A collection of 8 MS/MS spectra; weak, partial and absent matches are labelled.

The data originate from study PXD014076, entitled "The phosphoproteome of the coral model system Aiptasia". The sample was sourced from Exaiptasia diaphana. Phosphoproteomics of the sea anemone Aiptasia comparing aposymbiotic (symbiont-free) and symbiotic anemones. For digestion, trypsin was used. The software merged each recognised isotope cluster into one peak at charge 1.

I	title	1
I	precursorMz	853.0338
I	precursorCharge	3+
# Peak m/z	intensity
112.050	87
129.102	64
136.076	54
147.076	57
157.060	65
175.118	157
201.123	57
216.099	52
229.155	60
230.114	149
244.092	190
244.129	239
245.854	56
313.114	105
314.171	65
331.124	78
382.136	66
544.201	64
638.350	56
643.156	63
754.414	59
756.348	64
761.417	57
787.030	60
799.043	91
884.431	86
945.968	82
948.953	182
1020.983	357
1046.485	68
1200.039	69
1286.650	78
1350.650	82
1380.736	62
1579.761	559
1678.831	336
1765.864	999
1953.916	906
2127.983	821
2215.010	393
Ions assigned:
ion	m/z
y15	1765.864
y17	1953.916
y19	2127.983
y13	1579.761
y20	2215.010
y18++	1020.983
y14	1678.831
b3-H3PO4	244.092
y16++	948.953
y1	175.118
int(TQ)	230.114
y11	1350.650
b4-H3PO4	331.124
y11-CH4SO	1286.650
b2-H3PO4	157.060
int(VT)	201.123
y6	761.417
Sequences that fit:
1. SS[Phospho]SSSSGMSVTQDDVLM[Oxidation]DLETKR with an M+1 precursor | weak, 45%
2. S[Phospho]SSSSSGMSVTQDDVLM[Oxidation]DLETKR with an M+1 precursor | very weak, 30%
3. SSS[Phospho]SSSGMSVTQDDVLM[Oxidation]DLETKR with an M+1 precursor | very weak, 15%
The peaks do not settle the modification site.

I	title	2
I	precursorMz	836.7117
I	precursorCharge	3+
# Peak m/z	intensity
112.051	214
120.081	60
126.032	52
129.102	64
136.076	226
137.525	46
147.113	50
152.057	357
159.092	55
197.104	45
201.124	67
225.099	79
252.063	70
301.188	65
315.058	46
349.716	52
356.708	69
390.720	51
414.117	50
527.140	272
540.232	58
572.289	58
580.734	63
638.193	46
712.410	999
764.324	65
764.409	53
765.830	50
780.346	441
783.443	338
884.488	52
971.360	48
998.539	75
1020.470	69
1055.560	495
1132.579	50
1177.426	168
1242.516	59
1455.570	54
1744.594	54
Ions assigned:
ion	m/z
y6	712.410
y10	1055.560
b7-H3PO4	780.346
y7	783.443
imm(Y)	136.076
b10	1177.426
b2	225.099
y9	998.539
y6++	356.708
b11-H3PO4	1242.516
b10-H3PO4++	540.232
imm(W)	159.092
y8	884.488
a2	197.104
Sequences that fit:
1. HSVSNS[Phospho]WPSDYLGNTAPLVNNR | weak, 60%
2. HSVS[Phospho]NSWPSDYLGNTAPLVNNR | very weak, 25%
3. other | very weak, 15%
The peaks do not settle the modification site.

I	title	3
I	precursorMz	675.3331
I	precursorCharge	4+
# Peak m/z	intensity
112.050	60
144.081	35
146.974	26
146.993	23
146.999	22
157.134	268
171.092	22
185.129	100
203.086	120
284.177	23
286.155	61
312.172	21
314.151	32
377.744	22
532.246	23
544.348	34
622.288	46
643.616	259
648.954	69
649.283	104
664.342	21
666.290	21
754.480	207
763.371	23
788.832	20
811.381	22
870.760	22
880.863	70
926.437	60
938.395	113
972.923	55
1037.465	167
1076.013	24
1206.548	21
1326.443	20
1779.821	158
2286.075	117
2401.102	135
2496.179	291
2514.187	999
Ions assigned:
ion	m/z
y23	2514.187
y23-H2O	2496.179
a2	157.134
y7	754.480
y16	1779.821
y22	2401.102
y21	2286.075
b2	185.129
b18++	972.923
y5	544.348
y14++	811.381
y7++	377.744
Sequences that fit:
1. AIIDHLNAAGTTQQENNDPIVQVAK with a calcium ion in place of two protons (+37.947 Da); the site is not settled | weak, 40%
2. other | weak, 60%

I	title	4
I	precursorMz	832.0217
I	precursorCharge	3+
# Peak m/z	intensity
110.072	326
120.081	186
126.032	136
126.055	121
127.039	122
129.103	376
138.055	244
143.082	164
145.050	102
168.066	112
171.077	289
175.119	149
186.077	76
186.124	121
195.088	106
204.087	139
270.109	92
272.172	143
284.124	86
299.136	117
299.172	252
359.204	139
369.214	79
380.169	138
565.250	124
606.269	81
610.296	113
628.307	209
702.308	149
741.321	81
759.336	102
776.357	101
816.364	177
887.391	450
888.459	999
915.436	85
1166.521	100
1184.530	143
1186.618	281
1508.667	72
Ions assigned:
ion	m/z
b9	887.391
imm(H)	110.072
y6	628.307
y8	816.364
b7	702.308
y1	175.119
y2	272.172
y12	1184.530
y3	359.204
b4	380.169
b6	565.250
y6-H2O	610.296
b2	195.088
b8	759.336
y12-H2O	1166.521
int(PGD)	270.109
y9	915.436
b8-H2O	741.321
b13-H3PO4++	606.269
Sequences that fit:
1. HGQGGQHGQPTGS[Phospho]PGDVGMPGDSPR with an M+1 precursor | strong, 90%
2. HGQGGQHGQPT[Phospho]GSPGDVGMPGDSPR with an M+1 precursor | very weak, 10%
The peaks do not settle the modification site.

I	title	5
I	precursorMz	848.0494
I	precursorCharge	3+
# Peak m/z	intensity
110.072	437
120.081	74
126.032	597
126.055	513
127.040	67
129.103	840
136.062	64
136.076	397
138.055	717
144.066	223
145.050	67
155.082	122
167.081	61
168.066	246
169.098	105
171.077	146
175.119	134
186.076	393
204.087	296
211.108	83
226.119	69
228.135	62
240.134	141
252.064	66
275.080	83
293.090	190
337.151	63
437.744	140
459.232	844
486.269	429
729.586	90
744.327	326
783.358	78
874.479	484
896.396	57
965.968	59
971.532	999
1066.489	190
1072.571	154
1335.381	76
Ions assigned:
ion	m/z
y8	971.532
y7	874.479
y8++	486.269
y9	1072.571
b2-H2O	240.134
y7++	437.744
y1	175.119
imm(F)	120.081
y16++	965.968
Sequences that fit:
1. EKDS[Phospho]ADEEDLEKTPPELVNFR with an M+1 precursor | strong, 85%
2. other | very weak, 15%

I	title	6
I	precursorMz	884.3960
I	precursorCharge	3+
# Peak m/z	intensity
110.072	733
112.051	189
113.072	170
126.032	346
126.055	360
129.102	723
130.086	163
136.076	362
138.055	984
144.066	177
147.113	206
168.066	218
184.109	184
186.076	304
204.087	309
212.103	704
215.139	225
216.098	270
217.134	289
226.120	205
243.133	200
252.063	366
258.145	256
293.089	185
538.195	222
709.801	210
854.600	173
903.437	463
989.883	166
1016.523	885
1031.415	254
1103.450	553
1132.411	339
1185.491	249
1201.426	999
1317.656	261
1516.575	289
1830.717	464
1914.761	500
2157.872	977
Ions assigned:
ion	m/z
b12-H2O	1201.426
y8	1016.523
imm(H)	110.072
y1-H2O	129.102
y7	903.437
b11	1132.411
b15-H2O	1516.575
y11	1317.656
y2-NH3	258.145
b10++	538.195
y1	147.113
y1-NH3	130.086
Sequences that fit:
1. HGSVHS[Phospho]TSSDGSIDSVIEELEQQK with an M+2 precursor | very weak, 25%
2. HGS[Phospho]VHSTSSDGSIDSVIEELEQQK with an M+2 precursor | very weak, 25%
3. HGSVHSTS[Phospho]SDGSIDSVIEELEQQK with an M+2 precursor | very weak, 15%
4. HGSVHST[Phospho]SSDGSIDSVIEELEQQK with an M+2 precursor | very weak, 15%
5. other | very weak, 20%
The peaks do not settle the modification site.

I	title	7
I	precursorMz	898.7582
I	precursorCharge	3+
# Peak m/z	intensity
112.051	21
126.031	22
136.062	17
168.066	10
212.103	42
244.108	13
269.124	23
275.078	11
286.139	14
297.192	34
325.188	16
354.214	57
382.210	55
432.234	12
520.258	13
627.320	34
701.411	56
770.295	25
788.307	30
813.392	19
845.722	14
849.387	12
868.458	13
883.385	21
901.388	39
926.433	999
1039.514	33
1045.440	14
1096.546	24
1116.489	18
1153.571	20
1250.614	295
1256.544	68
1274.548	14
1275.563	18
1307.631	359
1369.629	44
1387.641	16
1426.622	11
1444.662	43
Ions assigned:
ion	m/z
y10	926.433
y15	1307.631
y14	1250.614
b15-H2O	1256.544
b16-H2O	1369.629
b17	1444.662
int(GPG)	212.103
b10	901.388
y7	627.320
y11	1039.514
b9	788.307
b9-H2O	770.295
y12	1096.546
int(GPGG)	269.124
b10-H2O	883.385
y13	1153.571
y9	813.392
b13	1116.489
b16	1387.641
int(IGPG)	325.188
b12	1045.440
b3	286.139
b15	1274.548
y11++	520.258
Sequences that fit:
1. DGIDGGSGEIGSAGTIGPGGLP[Oxidation]GESGPGGPR | weak, 40%
2. other | weak, 60%

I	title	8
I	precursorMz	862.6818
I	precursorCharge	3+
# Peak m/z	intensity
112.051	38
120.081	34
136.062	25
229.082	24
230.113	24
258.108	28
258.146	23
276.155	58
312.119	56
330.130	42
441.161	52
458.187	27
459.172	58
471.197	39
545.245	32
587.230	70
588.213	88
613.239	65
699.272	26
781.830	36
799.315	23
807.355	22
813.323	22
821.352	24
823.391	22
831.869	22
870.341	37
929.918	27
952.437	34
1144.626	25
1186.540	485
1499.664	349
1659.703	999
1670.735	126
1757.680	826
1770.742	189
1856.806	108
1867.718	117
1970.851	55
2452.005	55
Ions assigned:
ion	m/z
y10	1186.540
y13	1499.664
y15	1670.735
y16	1856.806
y2	276.155
y17	1970.851
imm(F)	120.081
y8	952.437
y9++	545.245
y2-H2O	258.146
y7	823.391
y14++	807.355
Sequences that fit:
1. EGGGS[Phospho]FNWGNPTDPHEGEVFDEK with an M+1 precursor | strong, 90%